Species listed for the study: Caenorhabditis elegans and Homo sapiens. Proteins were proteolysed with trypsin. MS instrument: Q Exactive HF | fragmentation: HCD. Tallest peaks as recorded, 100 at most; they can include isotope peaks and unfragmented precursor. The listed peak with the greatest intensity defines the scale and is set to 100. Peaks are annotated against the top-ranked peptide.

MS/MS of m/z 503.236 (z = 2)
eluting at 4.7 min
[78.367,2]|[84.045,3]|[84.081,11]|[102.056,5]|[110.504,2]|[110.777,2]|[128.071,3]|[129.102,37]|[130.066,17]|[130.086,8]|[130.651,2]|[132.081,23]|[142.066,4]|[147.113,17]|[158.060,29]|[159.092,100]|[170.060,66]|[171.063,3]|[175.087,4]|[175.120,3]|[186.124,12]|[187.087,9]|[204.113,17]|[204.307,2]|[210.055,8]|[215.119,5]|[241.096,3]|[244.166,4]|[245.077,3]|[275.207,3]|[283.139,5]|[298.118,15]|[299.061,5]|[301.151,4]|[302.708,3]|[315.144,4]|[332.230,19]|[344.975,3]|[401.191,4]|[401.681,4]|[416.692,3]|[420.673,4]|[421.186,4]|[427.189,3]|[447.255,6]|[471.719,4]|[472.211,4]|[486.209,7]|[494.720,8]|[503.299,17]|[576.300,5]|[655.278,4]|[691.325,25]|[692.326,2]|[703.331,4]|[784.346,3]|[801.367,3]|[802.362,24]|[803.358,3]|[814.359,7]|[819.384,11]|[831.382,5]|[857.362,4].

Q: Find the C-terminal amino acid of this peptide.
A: K = lysine.

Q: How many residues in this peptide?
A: Number of residues: 8.

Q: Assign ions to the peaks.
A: 147.113 y1 | 275.207 y2 | 332.230 y3 | 447.255 y4 | 576.300 y5 | 691.325 y6 | 819.384 y7 | 315.144 b2 | 129.102 y1-18 | 130.086 y1-17 | 801.367 y7-18 | 802.362 y7-17 | 401.191 y7-18(2+) | 401.681 y7-17(2+) | 298.118 b2-17 | 494.720 precursor-17(2+) | 186.124 int(GK) | 245.077 int(DE) | 301.151 int(DGK) | 84.045 imm E-18 | 84.081 imm K-17 | 102.056 imm E | 159.092 imm W | 692.326 y6 13C | 803.358 y7-17 13C

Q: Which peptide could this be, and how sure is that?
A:
* WQDEDGKK, 0.99

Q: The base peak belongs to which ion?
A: The ion imm W gives the peak at m/z 159.092; it corresponds to the immonium ion of tryptophan.